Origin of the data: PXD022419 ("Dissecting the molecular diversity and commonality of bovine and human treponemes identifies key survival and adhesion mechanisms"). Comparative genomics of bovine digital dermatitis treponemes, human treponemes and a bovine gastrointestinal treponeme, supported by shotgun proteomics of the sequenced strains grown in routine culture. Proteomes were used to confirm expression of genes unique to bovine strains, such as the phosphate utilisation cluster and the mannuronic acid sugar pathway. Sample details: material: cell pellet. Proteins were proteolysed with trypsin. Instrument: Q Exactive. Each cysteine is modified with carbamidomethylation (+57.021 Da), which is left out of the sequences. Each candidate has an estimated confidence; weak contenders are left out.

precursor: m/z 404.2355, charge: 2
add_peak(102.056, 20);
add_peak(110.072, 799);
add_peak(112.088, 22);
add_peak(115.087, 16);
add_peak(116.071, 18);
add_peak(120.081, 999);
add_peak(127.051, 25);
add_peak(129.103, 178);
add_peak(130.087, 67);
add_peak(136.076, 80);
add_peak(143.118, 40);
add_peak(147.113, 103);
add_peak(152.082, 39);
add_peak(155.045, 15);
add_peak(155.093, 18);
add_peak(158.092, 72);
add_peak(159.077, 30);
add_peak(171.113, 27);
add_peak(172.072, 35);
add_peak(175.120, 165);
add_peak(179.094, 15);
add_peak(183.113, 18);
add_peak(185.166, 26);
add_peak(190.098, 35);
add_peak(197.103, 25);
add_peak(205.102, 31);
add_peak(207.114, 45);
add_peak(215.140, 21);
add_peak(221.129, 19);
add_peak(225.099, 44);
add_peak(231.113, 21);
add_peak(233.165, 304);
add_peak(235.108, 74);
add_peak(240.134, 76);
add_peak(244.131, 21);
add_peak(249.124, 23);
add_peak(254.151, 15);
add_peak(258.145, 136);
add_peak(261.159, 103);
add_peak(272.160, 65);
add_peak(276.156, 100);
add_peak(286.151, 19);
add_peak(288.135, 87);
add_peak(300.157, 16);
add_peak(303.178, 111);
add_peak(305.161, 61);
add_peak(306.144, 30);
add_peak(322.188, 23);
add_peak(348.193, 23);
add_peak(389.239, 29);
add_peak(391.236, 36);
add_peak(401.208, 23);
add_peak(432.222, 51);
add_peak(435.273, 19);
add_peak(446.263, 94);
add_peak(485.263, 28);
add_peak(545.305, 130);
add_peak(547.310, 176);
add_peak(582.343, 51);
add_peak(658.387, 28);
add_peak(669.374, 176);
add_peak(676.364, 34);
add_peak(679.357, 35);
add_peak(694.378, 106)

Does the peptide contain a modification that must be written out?
No, none to report.

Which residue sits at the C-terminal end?
Lysine, symbol K.

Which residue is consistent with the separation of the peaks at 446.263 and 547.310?
Gap: 101.047 | Match: threonine (T) | Residue mass: 101.048

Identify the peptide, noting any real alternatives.
IFTGLEK, probability 0.95

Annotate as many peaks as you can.
imm E (102.056) | imm F (120.081) | y1-H2O+ (129.103) | y1-NH3+ (130.087) | int. GL-CO (143.118) | y1+ (147.113) | int. TG (159.077) | int. GL (171.113) | int. FT-CO (221.129) | int. FT-H2O (231.113) | a2+ (233.165) | int. FT (249.124) | int. TGL-H2O (254.151) | y2-H2O+ (258.145) | b2+ (261.159) | int. TGL (272.160) | y2+ (276.156) | int. FTG-H2O (288.135) | int. GLE (300.157) | int. FTG (306.144) | y3+ (389.239) | y4+ (446.263) | y5+ (547.310) | y6-H2O+ (676.364) | y6+ (694.378)

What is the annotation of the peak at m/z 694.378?
m/z: 694.378 | Ion: y6+ | Description: the last 6 residues (FTGLEK), charge 1+

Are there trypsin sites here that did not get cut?
None were missed.

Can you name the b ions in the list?
b2.

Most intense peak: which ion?
The ion at m/z 120.081 is imm F, corresponding to the immonium ion of phenylalanine.